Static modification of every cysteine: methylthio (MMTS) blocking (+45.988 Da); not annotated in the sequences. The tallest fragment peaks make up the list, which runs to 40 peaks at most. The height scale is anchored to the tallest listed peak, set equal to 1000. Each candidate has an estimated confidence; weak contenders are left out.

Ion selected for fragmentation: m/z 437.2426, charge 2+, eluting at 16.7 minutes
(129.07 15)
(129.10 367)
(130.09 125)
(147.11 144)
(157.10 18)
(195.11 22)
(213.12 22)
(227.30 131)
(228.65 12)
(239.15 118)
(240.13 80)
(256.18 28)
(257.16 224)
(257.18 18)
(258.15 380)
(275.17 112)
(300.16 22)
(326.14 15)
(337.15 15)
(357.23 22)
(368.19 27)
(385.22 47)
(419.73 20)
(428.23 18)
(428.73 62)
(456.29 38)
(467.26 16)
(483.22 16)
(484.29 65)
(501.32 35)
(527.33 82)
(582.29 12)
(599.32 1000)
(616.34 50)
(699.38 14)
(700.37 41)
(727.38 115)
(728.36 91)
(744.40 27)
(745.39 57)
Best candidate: VREVDQK (strong)
Chemical formula: C36H64N12O13
Theoretical neutral mass: 872.4716 Da
Precursor mass error: -1.1 ppm
Intensity explained: 79%
Bond coverage: 5 of 6
Order not shown by the fragments: V1-R2
Peak identities:
y1-18 129.10
y1-17 130.09
y1 147.11
b2-17 239.15
b2 256.18
y2-18 257.16
y2-17 258.15
y2 275.17
b5^2+ 300.16
a3 357.23
b3-17 368.19
b3 385.22
precursor-17^2+ 428.73
a4 456.29
b4-17 467.26
b4 484.29
b5-17 582.29
b5 599.32
a6 699.38
b6 727.38

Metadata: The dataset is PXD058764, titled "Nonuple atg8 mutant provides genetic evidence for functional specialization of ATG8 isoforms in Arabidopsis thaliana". The sample was taken from Arabidopsis thaliana. Sample conditions: strain: Col-0; material: seedlings, 7-day-old; extract: streptavidin pull-down of biotinylated proteins, on-bead trypsin digest. Proteins were digested with trypsin. For these measurements the instrument was Orbitrap Exploris 480 and fragmentation was done by HCD.